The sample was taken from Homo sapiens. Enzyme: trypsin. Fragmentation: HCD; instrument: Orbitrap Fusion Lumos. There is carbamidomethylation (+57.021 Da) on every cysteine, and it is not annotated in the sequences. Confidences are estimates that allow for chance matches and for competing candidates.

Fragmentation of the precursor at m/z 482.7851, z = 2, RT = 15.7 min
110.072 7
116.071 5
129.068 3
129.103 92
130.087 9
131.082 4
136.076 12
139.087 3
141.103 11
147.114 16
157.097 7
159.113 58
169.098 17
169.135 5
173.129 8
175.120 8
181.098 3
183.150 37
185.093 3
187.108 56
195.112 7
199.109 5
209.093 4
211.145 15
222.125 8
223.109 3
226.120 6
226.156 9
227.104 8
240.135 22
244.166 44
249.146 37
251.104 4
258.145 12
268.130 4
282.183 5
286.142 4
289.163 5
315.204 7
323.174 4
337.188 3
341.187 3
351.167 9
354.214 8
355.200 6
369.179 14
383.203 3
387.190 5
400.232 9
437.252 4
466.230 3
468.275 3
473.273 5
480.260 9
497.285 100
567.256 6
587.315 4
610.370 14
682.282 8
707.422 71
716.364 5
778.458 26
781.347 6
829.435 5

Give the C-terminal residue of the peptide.
Arginine (R).

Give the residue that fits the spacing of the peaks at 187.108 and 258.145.
The gap is 71.037, which matches alanine (A), residue mass 71.037.

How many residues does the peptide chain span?
9 amino acid residues.

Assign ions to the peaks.
a2 159.113; b2-H2O 169.098; y1 175.120; PL-CO internal 183.150; b2 187.108; PP internal 195.112; PL internal 211.145; PQ internal 226.120; b3-H2O 240.135; y4^2 249.146; b3 258.145; APL internal 282.183; PPQ internal 323.174; b4-H2O 337.188; y6^2 354.214; b4 355.200; y3-NH3 383.203; y3 400.232; y4-NH3 480.260; y4 497.285; y5 610.370; y6 707.422; y7 778.458

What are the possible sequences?
1. SVAPLPPQR, near certain

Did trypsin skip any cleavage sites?
No.

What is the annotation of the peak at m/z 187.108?
The annotation at m/z 187.108 is b2, which stands for the first 2 residues (SV), charge 1+.

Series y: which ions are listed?
y1, y3, y4, y5, y6 and y7.

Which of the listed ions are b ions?
b2, b3 and b4.